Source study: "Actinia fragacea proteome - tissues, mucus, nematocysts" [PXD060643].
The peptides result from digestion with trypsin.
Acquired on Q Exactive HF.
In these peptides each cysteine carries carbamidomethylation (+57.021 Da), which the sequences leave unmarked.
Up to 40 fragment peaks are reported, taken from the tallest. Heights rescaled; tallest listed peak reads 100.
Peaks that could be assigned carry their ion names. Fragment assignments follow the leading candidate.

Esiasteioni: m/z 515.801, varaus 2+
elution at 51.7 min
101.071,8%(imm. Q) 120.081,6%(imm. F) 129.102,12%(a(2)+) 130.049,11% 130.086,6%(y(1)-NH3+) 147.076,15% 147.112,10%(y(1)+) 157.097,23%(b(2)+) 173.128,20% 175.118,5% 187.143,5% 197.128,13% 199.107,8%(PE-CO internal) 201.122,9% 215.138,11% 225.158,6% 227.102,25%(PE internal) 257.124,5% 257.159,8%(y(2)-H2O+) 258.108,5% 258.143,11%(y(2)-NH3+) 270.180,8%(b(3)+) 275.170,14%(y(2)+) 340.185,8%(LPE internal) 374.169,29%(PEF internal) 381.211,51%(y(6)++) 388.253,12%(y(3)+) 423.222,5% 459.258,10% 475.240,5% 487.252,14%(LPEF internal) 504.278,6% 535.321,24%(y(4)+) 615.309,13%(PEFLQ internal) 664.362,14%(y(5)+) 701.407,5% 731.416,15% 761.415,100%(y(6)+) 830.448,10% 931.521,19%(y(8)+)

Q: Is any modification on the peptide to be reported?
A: No modifications to list.

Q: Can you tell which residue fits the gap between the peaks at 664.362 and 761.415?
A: For a gap of 97.053, the match is proline (P), with residue mass 97.053.

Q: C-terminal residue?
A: It is lysine (K).

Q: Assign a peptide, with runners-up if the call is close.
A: VGLPEFLQK [0.99]

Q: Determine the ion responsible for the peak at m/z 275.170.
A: Identity of m/z 275.170: y(2)+ - the last 2 residues (QK), charge 1+.

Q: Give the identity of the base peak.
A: The signal at m/z 761.415 corresponds to y(6)+, namely the last 6 residues (PEFLQK), charge 1+.

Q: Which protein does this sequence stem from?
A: Uncharacterized protein LOC116298050 isoform X1 (LOC116298050, A0A6P8I465, Actinia tenebrosa), residues 63 to 71; number of other genes with the same peptide: 1.